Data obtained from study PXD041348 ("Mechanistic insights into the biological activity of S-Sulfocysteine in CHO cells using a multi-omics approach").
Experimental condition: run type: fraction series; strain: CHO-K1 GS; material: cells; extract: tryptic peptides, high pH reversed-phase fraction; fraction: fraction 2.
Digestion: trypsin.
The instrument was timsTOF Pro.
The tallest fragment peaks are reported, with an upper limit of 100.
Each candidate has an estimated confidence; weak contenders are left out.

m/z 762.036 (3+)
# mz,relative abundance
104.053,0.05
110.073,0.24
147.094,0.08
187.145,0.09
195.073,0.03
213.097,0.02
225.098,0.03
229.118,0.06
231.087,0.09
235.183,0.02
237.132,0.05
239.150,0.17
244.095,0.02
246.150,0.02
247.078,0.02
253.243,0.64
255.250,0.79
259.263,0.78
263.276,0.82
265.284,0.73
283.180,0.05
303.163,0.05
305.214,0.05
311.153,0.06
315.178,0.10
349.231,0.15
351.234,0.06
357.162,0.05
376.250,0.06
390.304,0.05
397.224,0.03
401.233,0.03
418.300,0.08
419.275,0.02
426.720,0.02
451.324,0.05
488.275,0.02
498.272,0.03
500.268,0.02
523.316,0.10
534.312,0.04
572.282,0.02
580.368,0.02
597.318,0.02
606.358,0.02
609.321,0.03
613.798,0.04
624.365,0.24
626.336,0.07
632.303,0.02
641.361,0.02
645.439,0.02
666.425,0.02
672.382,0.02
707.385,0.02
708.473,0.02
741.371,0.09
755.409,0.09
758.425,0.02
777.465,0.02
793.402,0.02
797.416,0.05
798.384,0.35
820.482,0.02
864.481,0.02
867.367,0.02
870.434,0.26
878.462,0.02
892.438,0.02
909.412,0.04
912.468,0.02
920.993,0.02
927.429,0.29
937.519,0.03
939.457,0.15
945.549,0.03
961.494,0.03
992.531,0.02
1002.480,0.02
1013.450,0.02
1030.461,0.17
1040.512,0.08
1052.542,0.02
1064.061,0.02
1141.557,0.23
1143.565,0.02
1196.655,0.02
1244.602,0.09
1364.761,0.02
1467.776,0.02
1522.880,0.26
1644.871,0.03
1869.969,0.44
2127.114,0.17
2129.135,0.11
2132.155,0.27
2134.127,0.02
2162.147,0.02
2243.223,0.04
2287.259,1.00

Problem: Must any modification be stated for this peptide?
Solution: Yes, record a TMTpro tag on the N-terminus and carbamidomethylation on C6.

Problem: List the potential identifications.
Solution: [TMTpro]-AFTMDC[Carbamidomethyl]ITLEGDQVSHR (0.99)

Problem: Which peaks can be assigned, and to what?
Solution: 104.053 = imm M | 110.073 = imm H | 305.214 = tag ion | 376.250 = b1 | 498.272 = y4 | 523.316 = b2 | 606.358 = b3-H2O | 624.365 = b3 | 626.336 = y5 | 741.371 = y6 | 755.409 = b4 | 798.384 = y7 | 870.434 = b5 | 909.412 = y8-H2O | 927.429 = y8 | 1030.461 = b6 | 1040.512 = y9 | 1141.557 = y10 | 1143.565 = b7 | 1244.602 = b8